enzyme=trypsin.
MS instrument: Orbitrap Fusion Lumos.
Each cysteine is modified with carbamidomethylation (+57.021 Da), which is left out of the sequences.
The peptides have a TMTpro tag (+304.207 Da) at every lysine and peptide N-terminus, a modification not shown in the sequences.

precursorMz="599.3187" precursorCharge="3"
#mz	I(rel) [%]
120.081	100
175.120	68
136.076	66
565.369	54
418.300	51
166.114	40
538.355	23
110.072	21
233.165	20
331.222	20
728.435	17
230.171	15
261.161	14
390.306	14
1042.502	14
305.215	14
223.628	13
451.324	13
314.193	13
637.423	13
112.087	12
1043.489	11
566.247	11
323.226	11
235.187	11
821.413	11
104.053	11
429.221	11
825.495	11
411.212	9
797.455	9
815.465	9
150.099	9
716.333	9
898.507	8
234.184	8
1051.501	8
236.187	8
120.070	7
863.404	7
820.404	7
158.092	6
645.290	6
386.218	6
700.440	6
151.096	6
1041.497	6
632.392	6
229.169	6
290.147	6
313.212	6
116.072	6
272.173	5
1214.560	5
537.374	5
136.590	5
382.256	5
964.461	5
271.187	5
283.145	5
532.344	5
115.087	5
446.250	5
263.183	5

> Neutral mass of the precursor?
Applying (m/z − 1.00728) × 3 yields 1794.934 Da.

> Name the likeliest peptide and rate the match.
LFYSTFATDDRR (99%)

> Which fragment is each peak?
mz,ion
175.12,y1 +R
331.22,y2 +R
166.11,y2 2+
446.25,y3 +D
223.63,y3 2+
418.30,b1 +L
565.37,b2 +F
728.44,b3 +Y
815.47,b4 +S
158.09,y1-NH3
313.21,y2-H2O
314.19,y2-NH3
429.22,y3-NH3
716.33,y6-NH3
863.40,y7-NH3
964.46,y8-NH3
797.46,b4-H2O
898.51,b5-H2O
390.31,a1
537.37,a2
700.44,a3
112.09,R-NH3 immonium
120.08,F immonium
136.08,Y immonium
305.22,tag ion